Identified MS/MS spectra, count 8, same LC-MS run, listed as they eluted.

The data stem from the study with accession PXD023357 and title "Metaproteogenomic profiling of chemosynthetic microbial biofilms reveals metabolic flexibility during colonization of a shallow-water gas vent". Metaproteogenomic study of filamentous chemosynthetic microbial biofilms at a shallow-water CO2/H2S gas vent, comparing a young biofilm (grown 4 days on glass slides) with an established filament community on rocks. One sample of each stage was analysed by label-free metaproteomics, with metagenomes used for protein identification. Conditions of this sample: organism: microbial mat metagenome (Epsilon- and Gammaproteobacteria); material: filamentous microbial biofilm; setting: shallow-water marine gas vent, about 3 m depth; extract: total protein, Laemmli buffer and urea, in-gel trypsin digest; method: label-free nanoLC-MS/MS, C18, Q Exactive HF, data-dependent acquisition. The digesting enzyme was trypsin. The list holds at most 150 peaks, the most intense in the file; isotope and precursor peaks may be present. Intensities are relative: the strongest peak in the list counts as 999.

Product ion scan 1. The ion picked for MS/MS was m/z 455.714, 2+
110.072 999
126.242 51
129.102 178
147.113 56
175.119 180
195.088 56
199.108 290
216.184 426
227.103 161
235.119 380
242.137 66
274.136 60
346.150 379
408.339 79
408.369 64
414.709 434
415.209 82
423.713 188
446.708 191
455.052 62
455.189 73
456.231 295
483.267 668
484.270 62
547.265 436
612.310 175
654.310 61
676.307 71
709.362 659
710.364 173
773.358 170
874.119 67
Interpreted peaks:
y1 +R	175.12
y5	547.27
y5(2+)	274.14
y6 +E	676.31
y7 +P	773.36
b2 +HP	235.12
y5-CH4SO	483.27
y5-CH4SO(2+)	242.14
y6-CH4SO	612.31
y7-CH4SO	709.36
b3-H2O	346.15
precursor-CH4SO(2+)	423.71
precursor-H2O(2+)	446.71
PE-CO internal	199.11
PE internal	227.10
immonium H	110.07
y5-CH4SO M+1	484.27
y7-CH4SO M+1	710.36
Assignment: HPEPGAM(ox)R
Chance of being right: 98%
Alternative assignments: none in contention
Calculated mass: 909.4127 Da
Order taken from the database: P4-M7

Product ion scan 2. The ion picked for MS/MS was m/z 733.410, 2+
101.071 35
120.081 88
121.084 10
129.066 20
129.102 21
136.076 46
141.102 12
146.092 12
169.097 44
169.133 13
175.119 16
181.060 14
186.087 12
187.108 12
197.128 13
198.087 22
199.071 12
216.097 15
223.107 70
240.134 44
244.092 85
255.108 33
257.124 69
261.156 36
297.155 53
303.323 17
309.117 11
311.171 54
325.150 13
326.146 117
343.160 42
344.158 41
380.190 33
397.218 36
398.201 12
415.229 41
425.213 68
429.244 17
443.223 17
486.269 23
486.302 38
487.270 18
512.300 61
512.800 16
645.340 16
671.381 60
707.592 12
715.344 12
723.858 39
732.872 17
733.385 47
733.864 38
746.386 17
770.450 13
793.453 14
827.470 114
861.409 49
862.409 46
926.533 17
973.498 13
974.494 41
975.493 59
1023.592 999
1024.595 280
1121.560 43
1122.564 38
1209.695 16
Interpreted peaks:
y1 +R	175.12
y4 +PTL	486.30
y6 +GQ	671.38
y7 +V	770.45
y8 +G	827.47
y9 +V	926.53
y10 +P	1023.59
y10(2+)	512.30
y12 +SV	1209.70
b2 +AG	129.07
b3 +Q	257.12
b4 +S	344.16
b5 +V	443.22
b4-H2O	326.15
b5-H2O	425.21
a2	101.07
a5	415.23
SV-H2O internal	169.10
VP-CO internal	169.13
GQ internal	186.09
SV internal	187.11
VP internal	197.13
QS-H2O internal	198.09
QS internal	216.10
y10(2+) M+1	512.80
y10 M+1	1024.60
Assignment: AGQSVPVGVGQPTLR
Chance of being right: 99%
Alternative assignments: none in contention
Calculated mass: 1464.8049 Da
Order taken from the database: A1-G2, G10-Q11, P12-L14

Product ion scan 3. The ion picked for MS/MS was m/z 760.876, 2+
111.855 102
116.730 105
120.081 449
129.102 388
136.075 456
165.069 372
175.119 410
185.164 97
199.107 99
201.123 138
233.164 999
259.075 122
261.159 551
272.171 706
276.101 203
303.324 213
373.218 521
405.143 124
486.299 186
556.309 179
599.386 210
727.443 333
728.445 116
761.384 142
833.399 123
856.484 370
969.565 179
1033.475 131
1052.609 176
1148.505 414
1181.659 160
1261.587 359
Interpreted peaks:
y1 +R	175.12
y2 +P	272.17
y3 +T	373.22
y4 +L	486.30
y5 +L	599.39
y6 +Q	727.44
y7 +E	856.48
y8 +L	969.57
b2 +M(ox)Q	276.10
b3 +E	405.14
y9-CH4SO	1052.61
b2-NH3	259.08
y6 M+1	728.45
Assignment: M(ox)QEM(ox)LEQLLTPR
Chance of being right: 99%
Alternative assignments: none in contention
Calculated mass: 1519.7375 Da
Order taken from the database: M1-Q2

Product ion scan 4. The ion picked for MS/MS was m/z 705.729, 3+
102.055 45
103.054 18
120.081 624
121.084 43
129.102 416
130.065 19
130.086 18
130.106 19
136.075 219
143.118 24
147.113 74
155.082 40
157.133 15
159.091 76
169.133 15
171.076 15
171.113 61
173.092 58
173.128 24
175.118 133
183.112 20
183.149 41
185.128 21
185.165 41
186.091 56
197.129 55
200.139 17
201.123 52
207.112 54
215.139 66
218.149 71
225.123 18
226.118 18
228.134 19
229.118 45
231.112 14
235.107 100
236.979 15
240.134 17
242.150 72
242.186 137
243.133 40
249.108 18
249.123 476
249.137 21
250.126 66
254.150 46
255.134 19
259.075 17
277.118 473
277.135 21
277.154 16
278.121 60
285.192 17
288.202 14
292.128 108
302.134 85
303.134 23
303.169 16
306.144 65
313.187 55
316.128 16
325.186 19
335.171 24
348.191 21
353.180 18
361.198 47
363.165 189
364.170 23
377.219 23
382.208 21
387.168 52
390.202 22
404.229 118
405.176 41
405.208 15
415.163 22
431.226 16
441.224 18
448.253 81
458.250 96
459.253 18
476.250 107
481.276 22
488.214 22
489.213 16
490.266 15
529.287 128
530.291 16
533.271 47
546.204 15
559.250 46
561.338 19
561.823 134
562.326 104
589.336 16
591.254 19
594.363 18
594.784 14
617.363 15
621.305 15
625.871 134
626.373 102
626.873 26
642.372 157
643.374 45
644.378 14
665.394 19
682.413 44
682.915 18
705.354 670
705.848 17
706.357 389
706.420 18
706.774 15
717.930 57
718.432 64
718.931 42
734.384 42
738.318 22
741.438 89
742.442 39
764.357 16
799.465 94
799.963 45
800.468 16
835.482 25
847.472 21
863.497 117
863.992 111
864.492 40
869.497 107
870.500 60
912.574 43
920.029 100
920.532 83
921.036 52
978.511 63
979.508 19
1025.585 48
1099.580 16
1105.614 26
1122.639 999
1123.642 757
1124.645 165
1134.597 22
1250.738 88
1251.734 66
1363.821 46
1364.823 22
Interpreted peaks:
y1 +R	175.12
y2 +W	361.20
y3 +P	458.25
y4 +A	529.29
y5 +I	642.37
y6 +V	741.44
y7 +Q	869.50
y9 +GV	1025.59
y10 +P	1122.64
y10(2+)	561.82
y11 +K	1250.74
y11(2+)	625.87
y12 +L	1363.82
y12(2+)	682.41
y13(2+) +A	717.93
y14(2+) +Y	799.47
y16(2+) +GA	863.50
y17(2+) +L	920.03
b2 +FE	277.12
b3 +L	390.20
y3-NH3	441.22
y10-NH3	1105.61
y11-NH3(2+)	617.36
a2	249.12
LG-CO internal	143.12
PG internal	155.08
AL-CO internal	157.13
LG internal	171.11
AL internal	185.13
VQ-CO internal	200.14
AY-CO internal	207.11
EL-CO internal	215.14
EL-H2O internal	225.12
VQ internal	228.13
AY internal	235.11
LGA internal	242.15
LK internal	242.19
EL internal	243.13
PGV internal	254.15
GAY internal	292.13
AYA internal	306.14
YAL internal	348.19
GAYA internal	363.17
PGVQ internal	382.21
PGVQV internal	481.28
PGVQVI internal	594.36
immonium E	102.06
immonium F	120.08
immonium Y	136.08
immonium W	159.09
immonium F M+1	121.08
a2 M+1	250.13
b2 M+1	278.12
GAYA internal M+1	364.17
y3 M+1	459.25
y4 M+1	530.29
y10(2+) M+1	562.33
y11(2+) M+1	626.37
y11(2+) M+2	626.87
y5 M+1	643.37
y5 M+2	644.38
y12(2+) M+1	682.92
y13(2+) M+1	718.43
y13(2+) M+2	718.93
y6 M+1	742.44
y14(2+) M+1	799.96
y14(2+) M+2	800.47
y16(2+) M+1	863.99
y16(2+) M+2	864.49
y7 M+1	870.50
y17(2+) M+1	920.53
y17(2+) M+2	921.04
y10 M+1	1123.64
y10 M+2	1124.65
y11 M+1	1251.73
y12 M+1	1364.82
Assignment: FELGAYALKPGVQVIAPWR
Chance of being right: 99%
Alternative assignments: none in contention
Calculated mass: 2114.1677 Da
Order taken from the database: F1-E2, G4-A5, G11-V12

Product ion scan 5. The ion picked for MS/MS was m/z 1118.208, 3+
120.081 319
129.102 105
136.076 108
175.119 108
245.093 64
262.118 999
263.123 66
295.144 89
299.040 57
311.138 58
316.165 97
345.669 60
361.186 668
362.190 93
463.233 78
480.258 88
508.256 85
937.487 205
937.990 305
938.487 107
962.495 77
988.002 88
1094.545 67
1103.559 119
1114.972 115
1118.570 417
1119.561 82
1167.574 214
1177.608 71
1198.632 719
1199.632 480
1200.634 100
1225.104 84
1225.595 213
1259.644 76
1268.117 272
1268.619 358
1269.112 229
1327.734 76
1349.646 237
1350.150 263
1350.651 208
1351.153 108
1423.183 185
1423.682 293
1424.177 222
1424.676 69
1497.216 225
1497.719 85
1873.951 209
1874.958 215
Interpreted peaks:
y1 +R	175.12
y10	1198.63
y16	1873.95
y16(2+)	937.49
y17(2+) +T	988.00
y20(2+) +EET	1167.57
y22(2+) +SN	1268.12
y23(2+) +Y	1349.65
y24(2+) +F	1423.18
b2 +FN	262.12
b3 +V	361.19
b4 +F	508.26
y19-NH3(2+)	1094.55
b2-NH3	245.09
a4	480.26
FF internal	295.14
FY internal	311.14
PAF internal	316.17
immonium F	120.08
immonium Y	136.08
b2 M+1	263.12
b3 M+1	362.19
y16(2+) M+1	937.99
y16(2+) M+2	938.49
y10 M+1	1199.63
y10 M+2	1200.63
y22(2+) M+1	1268.62
y22(2+) M+2	1269.11
y23(2+) M+1	1350.15
y23(2+) M+2	1350.65
y23(2+) M+3	1351.15
y24(2+) M+1	1423.68
y24(2+) M+2	1424.18
y24(2+) M+3	1424.68
y16 M+1	1874.96
Assignment: FNVFFYSNEETTPAFTMKPVEVEVIEER
Chance of being right: 90%
Alternative assignments: none in contention
Calculated mass: 3351.6009 Da
Order taken from the database: F1-N2, S7-N8, E9-T11, P13-K18, P19-E27

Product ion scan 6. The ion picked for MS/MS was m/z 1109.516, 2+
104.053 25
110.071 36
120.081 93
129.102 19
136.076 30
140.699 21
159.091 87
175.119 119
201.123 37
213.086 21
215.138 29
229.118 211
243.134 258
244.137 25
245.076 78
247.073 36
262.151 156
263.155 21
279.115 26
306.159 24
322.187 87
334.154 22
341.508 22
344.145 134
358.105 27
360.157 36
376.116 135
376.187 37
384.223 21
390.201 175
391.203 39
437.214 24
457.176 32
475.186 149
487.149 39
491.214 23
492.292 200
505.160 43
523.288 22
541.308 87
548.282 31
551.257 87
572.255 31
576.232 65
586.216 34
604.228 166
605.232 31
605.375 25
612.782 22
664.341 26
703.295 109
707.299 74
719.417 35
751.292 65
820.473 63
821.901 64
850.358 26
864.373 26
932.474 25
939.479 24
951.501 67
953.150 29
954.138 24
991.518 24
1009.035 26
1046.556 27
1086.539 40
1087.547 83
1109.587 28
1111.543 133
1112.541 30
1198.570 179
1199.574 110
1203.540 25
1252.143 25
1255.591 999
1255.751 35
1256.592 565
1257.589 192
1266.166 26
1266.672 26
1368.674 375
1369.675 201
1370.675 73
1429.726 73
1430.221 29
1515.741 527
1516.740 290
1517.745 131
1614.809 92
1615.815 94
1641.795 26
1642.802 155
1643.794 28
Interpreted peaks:
y1 +R	175.12
y2 +F	322.19
y4 +GL	492.29
y5 +I	605.38
y6 +N	719.42
y7 +T	820.47
y8 +M	951.50
y9 +C(cam)	1111.54
y10 +S	1198.57
y11 +G	1255.59
y12 +I	1368.67
y13 +F	1515.74
y14 +V	1614.81
b2 +VE	229.12
b3 +M	360.16
b4 +D	475.19
b5 +E	604.23
b6 +V	703.30
b7 +F	850.36
b4-H2O	457.18
b5-H2O	586.22
a2	201.12
a5	576.23
DE internal	245.08
MD internal	247.07
DEV internal	344.15
EMD-H2O internal	358.11
EMD internal	376.12
EVF internal	376.19
DEVF internal	491.21
EMDE internal	505.16
immonium M	104.05
immonium F	120.08
b5 M+1	605.23
y9 M+1	1112.54
y10 M+1	1199.57
y11 M+1	1256.59
y11 M+2	1257.59
y12 M+1	1369.68
y12 M+2	1370.68
y13 M+1	1516.74
y13 M+2	1517.75
y14 M+1	1615.82
Assignment: VEMDEVFIGSC(cam)MTNIGLFR
Chance of being right: 99%
Alternative assignments: none in contention
Calculated mass: 2217.0268 Da
Order taken from the database: V1-E2, G16-L17

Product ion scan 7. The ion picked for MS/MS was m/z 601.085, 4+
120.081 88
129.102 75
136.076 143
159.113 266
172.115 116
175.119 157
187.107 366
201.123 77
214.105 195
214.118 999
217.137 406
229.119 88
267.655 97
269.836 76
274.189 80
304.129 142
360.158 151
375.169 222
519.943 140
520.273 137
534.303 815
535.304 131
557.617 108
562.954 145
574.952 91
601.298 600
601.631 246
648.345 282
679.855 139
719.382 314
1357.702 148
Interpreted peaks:
y1 +R	175.12
y2 +V	274.19
y4 +PY	534.30
y4(2+)	267.66
y5 +N	648.35
y6 +A	719.38
b3 +MLD	360.16
b12	1357.70
a2	217.14
IS internal	201.12
LD internal	229.12
NPY internal	375.17
immonium Y	136.08
y4 M+1	535.30
Assignment: MLDVISNDLLKDILVANPYVR
Chance of being right: 90%
Alternative assignments: none in contention
Calculated mass: 2400.3087 Da
Order taken from the database: M1-D3, V4-D12, I13-V15, P18-Y19

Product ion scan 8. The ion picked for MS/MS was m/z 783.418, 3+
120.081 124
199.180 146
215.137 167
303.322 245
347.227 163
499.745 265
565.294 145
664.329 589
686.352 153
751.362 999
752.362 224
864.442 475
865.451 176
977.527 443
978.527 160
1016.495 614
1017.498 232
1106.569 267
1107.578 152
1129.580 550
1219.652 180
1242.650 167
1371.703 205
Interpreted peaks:
y3 +SLK	347.23
y6 +GME	664.33
y7 +S	751.36
y8 +I	864.44
y9 +I	977.53
y10 +E	1106.57
y11 +I	1219.65
b9	1016.50
b10 +L	1129.58
b10(2+)	565.29
b11 +I	1242.65
b12 +E	1371.70
b12(2+)	686.35
b9-H2O(2+)	499.75
IT internal	215.14
y7 M+1	752.36
y8 M+1	865.45
y9 M+1	978.53
b9 M+1	1017.50
y10 M+1	1107.58
Assignment: ARQESITTELIEIISGMESLK
Chance of being right: 90%
Alternative assignments: none in contention
Calculated mass: 2347.2305 Da
Order taken from the database: A1-E9, G16-E18, S19-K21